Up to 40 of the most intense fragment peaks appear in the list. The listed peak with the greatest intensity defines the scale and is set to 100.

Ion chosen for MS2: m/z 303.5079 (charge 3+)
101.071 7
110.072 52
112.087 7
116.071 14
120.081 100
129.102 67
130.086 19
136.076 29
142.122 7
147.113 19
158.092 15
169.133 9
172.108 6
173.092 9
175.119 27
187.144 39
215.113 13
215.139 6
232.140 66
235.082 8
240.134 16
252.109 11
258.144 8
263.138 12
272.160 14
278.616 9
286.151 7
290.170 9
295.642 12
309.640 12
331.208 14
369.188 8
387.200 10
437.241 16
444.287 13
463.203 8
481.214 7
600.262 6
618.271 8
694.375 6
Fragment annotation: 147.113 y1; 290.170 y2; 437.241 y3; 694.375 y5; 215.139 b2; 129.102 y1-H2O; 130.086 y1-NH3; 272.160 y2-H2O; 187.144 a2; 120.081 F immonium
Top hit: TIEKFE[Methyl]K, probability 90%
Mass error: +0.4 ppm
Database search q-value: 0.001
Residues the ladder does not order: T1-I2, E3-K4

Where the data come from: The origin of the sample is Neurospora crassa. Sample details: strain: FGSC 2489; genotype: wild type; medium: Vogel's salts, pre-grown on 2% sucrose; treatment: glucomannodextrins; dose: 2 mM; time: 2 minute. Digestion: trypsin. The experiment used Q Exactive as its mass spectrometer.